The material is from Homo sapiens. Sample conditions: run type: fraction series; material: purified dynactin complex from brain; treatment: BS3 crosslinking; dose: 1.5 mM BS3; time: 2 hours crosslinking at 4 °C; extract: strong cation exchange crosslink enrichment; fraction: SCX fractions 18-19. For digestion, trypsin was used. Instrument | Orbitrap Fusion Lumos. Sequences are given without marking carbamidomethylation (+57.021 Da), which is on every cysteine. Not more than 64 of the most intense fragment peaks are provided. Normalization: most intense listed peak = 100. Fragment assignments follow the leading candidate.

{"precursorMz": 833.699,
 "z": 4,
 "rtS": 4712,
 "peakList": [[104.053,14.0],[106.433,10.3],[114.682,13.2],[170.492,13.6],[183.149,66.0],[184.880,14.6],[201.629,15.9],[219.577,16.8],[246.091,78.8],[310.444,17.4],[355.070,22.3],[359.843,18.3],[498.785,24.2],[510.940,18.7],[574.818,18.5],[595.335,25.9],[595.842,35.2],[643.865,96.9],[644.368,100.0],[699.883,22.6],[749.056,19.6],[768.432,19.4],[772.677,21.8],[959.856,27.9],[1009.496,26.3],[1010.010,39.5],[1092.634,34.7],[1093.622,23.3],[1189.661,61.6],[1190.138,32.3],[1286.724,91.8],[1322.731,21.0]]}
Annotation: immonium M at 104.053; b2+ at 246.091; y10++ at 595.335; y10++ M+1 at 595.842; y11++ at 643.865; y11++ M+1 at 644.368; y9+ at 1092.634; y10+ at 1189.661; y11+ at 1286.724
Candidate: MNPLGSGLALAISHASHFLQPPPHQSIIIER
Match probability: 60%
Precursor neutral mass: 3330.767 Da